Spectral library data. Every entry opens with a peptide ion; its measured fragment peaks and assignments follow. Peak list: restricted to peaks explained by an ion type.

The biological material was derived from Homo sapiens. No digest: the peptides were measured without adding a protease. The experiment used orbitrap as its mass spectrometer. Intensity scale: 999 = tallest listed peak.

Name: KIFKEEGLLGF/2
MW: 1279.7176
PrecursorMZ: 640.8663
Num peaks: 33
101.1079 69 a1
102.0559 60 immonium E
120.0813 495 immonium F
143.1182 98 int. GL-CO
166.0866 730 y1
171.1133 146 int. GL
199.1813 70 int. LL-CO
214.1924 32 a2
223.1083 805 y2
227.1760 28 int. LL
242.1862 108 b2
276.1714 52 int. FK
300.1572 36 int. EGL
336.1925 112 y3
371.2444 30 b3-H2O
389.2570 155 b3
429.2009 36 int. EEGL
473.2764 92 b8^2
517.3520 85 b4
529.8187 42 b9^2
646.3969 30 b5
775.4387 61 b6
832.4603 84 b7
874.4695 51 y8-H2O
892.4850 33 y8
917.5469 622 a8
927.5310 115 b8-H2O
928.5170 38 b8-NH3
945.5438 999 b8
1030.6306 850 a9
1039.5518 203 y9
1058.6237 452 b9
1115.6508 111 b10
Estimated probability: 99%